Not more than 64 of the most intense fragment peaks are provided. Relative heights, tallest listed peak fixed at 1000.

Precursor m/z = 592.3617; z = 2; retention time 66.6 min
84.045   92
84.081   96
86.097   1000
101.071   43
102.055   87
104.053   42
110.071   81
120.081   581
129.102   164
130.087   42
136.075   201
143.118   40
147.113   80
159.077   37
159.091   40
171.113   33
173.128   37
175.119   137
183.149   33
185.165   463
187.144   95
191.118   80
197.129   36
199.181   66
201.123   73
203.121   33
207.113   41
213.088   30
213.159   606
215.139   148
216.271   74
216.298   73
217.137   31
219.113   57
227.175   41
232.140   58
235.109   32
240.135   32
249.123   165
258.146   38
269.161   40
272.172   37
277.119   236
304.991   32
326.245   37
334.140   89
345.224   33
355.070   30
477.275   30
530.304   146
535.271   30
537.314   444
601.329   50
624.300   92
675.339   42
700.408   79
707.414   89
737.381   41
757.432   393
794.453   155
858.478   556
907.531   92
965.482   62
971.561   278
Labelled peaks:
mz,ion
175.12,y1
232.14,y2
345.22,y3
530.30,y5
700.41,y7
757.43,y8
858.48,y9
971.56,y10
213.16,b2
326.25,b3
477.28,y10-H2O(2+)
185.17,a2
143.12,int(GL-CO)
159.08,int(TG)
171.11,int(GL)
187.14,int(IT-CO)
197.13,int(IT-H2O)
199.18,int(LI-CO)
215.14,int(IT)
227.18,int(LI)
84.05,Q-NH3 immonium
86.10,L/I immonium
101.07,Q immonium
Top candidate: VLITGGLGQLGR
Estimated confidence: 0.99
Modified residues: none | Chemical formula: C52H94N16O15 | Calculated monoisotopic mass: 1182.7085 Da | Bonds covered: 8 of 11 | Observed mass: 1182.709 Da | Stretches of unproven order: V1-L2, G6-L7, G8-Q9

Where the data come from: Digestion: trypsin. The fragmentation method was HCD, and the measurements were made on Q Exactive HF-X.